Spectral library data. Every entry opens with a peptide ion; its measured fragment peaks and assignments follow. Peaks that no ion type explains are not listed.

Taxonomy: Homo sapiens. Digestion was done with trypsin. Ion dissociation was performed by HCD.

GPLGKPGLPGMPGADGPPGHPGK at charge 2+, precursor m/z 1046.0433
• 110.071:12 "imm. H"
• 127.086:32 "a2"
• 129.102:36 "y1-H2O"
• 155.081:54 "b2"
• 186.123:54 "y2-H2O"
• 204.134:8 "y2"
• 240.171:10 "a3"
• 250.155:10 "b3-H2O"
• 268.164:47 "b3"
• 297.190:17 "a4"
• 301.186:48 "y3"
• 325.186:43 "b4"
• 341.144:5 "internal-PGAD"
• 396.257:16 "internal-PLGK"
• 446.213:17 "internal-PGHPG"
• 453.280:77 "b5"
• 607.357:8 "b7"
• 689.374:16 "y7"
• 720.437:77 "b8"
• 746.391:100 "y8"
• 819.898:7 "y18 2+"
• 883.959:9 "y19 2+"
• 886.955:7 "b20-H2O 2+"
• 895.952:39 "b20 2+"
• 912.466:11 "y20 2+"
• 1005.549:28 "b11"
• 1037.039:19 "p-H2O 2+"
• 1086.529:39 "y12"
• 1345.695:40 "b15"
• 1371.646:78 "y15"
• 1638.800:82 "y18"
• 1790.900:12 "b20"
• 1791.900:14 "b20 13C"
Confidence in the match: firm, 99%

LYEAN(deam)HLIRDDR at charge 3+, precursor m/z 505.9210
• 110.071:3 "imm. H"
• 136.075:52 "imm. Y"
• 175.119:19 "y1"
• 249.159:47 "a2"
• 265.117:3 "internal-YE-CO"
• 277.153:12 "b2"
• 290.145:44 "y2"
• 293.113:2 "internal-YE"
• 405.170:2 "y3"
• 453.746:3 "y7-H2O 2+"
• 454.241:4 "y7-NH3 2+"
• 462.753:100 "y7 2+"
• 511.758:2 "y8-NH3 2+"
• 520.268:15 "y8 2+"
• 547.275:2 "y9-NH3 2+"
• 555.787:19 "y9 2+"
• 611.294:17 "y10-H2O 2+"
• 620.307:40 "y10 2+"
• 692.826:3 "y11-H2O 2+"
• 701.837:29 "y11 2+"
Confidence in the match: firm, 99%